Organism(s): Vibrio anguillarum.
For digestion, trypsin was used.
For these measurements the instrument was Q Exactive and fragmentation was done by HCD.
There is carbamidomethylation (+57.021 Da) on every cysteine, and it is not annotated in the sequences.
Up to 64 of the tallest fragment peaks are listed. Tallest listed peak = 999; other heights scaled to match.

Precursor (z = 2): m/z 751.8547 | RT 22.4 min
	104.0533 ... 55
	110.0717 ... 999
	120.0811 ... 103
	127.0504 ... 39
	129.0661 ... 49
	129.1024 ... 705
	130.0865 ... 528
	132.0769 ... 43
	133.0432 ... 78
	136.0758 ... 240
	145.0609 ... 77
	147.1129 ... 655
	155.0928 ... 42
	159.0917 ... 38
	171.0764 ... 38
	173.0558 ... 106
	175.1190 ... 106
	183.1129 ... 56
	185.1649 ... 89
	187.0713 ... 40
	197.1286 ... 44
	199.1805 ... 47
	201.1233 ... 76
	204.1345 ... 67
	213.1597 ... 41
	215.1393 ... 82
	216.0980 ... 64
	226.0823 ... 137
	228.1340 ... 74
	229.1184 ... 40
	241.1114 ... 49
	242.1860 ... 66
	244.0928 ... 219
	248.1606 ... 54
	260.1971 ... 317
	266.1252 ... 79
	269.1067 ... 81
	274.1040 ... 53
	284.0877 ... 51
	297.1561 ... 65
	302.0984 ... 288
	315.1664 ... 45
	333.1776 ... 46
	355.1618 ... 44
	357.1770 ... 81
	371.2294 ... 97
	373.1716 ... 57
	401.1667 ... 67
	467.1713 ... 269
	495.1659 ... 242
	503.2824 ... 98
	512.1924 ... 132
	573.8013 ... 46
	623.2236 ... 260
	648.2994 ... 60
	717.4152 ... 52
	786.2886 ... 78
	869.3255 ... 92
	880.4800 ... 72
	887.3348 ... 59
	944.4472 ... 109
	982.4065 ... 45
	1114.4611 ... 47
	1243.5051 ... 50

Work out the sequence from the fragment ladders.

With a charge of 2+, the precursor at m/z 751.8547 amounts to 1501.695 Da as a neutral molecule.

y ions: C-terminus first, starting mass water plus a proton (19.018):
y1 147.1129: +128.0951 = K
y2 260.1971: +113.0842 = L/I
y4 503.2824: +243.0853 = a gap (could be D + Q, or E + N, or G + W, in either order)
y6 717.4152: +214.1328 = a gap (could be L/I + T, in either order)
y7 880.4800: +163.0648 = Y
Step from the final y ion to the whole peptide (MH+): 622.22 = residues left unassigned

The b ladder begins at 1.007 (a proton) and is read from the N-terminus:
b 495.1659: +494.1586 = residues left unassigned
b 623.2236: +128.0577 = Q
b 786.2886: +163.0650 = Y
b 887.3348: +101.0462 = T
b 1114.4611: +227.1263 = a gap (could be A + R, or L/I + N, or Q + V, in either order)
b 1243.5051: +129.0440 = E
How far from the last b ion to MH+ minus water? 241.19 = a gap (could be K + L/I, in either order)

Across the two ladders, b 887.3348 to the complement of y 503.2824: 113.09 = L/I
Across the two ladders, b 1114.4611 to the complement of y 503.2824: 114.03 = N

From these steps alone: [gap 494.1586]QYTLNELK. Leu and Ile weigh the same, so both are written L.

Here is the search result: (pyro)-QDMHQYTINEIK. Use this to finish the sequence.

(pyro)-QDMH weighs 494.158, for the gap of 494.1586.
Whole peptide: calculated 1501.687 Da, measured 1501.695.

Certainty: 0.99
Labelled peaks:
110.0717  imm. H
129.1024  y1-H2O
147.1129  y1
130.0865  y1-NH3
260.1971  y2
467.1713  a4
623.2236  b5
495.1659  b4
136.0758  imm. Y
244.0928  internal-NE
226.0823  internal-NE-H2O
512.1924  internal-DMHQ
503.2824  y4
371.2294  y3-H2O
869.3255  b7-H2O
215.1393  internal-TI
269.1067  internal-MH
357.1770  internal-INE
266.1252  internal-HQ
786.2886  b6
228.1340  internal-IN
880.4800  y7
242.1860  y2-H2O
216.0980  internal-NE-CO
887.3348  b7
104.0533  imm. M
717.4152  y6
1243.5051  b10
241.1114  internal-MH-CO
1114.4611  b9
982.4065  b8-H2O
197.1286  internal-TI-H2O